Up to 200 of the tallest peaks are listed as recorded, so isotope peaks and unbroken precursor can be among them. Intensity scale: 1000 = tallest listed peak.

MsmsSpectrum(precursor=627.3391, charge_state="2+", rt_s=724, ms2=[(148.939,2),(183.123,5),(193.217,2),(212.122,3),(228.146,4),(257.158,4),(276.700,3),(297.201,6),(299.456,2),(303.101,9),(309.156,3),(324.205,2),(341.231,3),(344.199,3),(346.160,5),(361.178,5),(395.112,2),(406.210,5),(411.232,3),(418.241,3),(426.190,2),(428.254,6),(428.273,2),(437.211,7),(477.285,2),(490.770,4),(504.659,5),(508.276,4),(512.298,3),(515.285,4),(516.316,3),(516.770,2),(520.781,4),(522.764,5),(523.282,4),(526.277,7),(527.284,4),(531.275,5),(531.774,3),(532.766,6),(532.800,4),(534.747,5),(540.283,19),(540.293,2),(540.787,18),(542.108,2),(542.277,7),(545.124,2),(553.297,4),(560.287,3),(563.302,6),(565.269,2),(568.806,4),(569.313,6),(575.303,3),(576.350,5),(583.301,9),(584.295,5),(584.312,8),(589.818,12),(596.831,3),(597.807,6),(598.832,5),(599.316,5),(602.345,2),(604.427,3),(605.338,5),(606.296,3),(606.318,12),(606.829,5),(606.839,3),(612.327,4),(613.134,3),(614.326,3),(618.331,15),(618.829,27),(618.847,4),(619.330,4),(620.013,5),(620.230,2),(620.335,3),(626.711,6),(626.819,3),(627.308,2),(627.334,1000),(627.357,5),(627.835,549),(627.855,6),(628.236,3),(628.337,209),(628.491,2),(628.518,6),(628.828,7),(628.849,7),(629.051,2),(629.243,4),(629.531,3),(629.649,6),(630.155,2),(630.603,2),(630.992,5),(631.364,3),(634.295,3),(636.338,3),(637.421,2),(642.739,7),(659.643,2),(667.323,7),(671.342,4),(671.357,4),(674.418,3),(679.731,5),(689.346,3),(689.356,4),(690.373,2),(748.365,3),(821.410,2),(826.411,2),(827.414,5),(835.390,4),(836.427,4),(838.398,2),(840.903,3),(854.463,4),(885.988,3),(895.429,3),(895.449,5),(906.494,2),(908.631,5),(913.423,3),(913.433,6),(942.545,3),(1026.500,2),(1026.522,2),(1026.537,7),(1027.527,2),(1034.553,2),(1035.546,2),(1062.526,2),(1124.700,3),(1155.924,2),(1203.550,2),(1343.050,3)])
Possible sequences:
1. ARISSSSFSRVG, probability 0.90
Molecular formula: C52H88N18O18
Calculated monoisotopic mass: 1252.6524 Da
Backbone bonds with an ion: 8 of 11
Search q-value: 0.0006
Fragment ions:
p^2 627.334
p^2+i 627.835
p^2+2i 628.337
p-NH3^2 618.829
b10^2 540.283
b10^2+i 540.787
p-H2O^2 618.331
b11^2 589.818
y11-NH3^2 583.301
b6-H2O 584.312
y9 913.433
b4 428.254
y7-H2O^2 361.178
b10-H2O^2 531.275
b2 228.146
p-NH3^2+i 619.330
b5 515.285
b8 836.427
b7-H2O 671.342
b7 689.356
b4-NH3 411.232
y9-H2O 895.429
y4 418.241
b10-H2O^2+i 531.774
b3 341.231
b3-NH3 324.205
y8 826.411
y10 1026.522
y10+i 1027.527
b10-NH3 1062.526

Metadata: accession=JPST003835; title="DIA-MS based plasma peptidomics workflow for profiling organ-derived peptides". The material is from Mus musculus. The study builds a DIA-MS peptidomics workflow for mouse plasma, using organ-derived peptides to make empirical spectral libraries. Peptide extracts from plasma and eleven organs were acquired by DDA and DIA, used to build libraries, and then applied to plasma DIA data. Conditions of this sample: material: pancreas; extract: endogenous peptide extract. Sample preparation did not include digestion with a protease. Instrument for these spectra: timsTOF HT.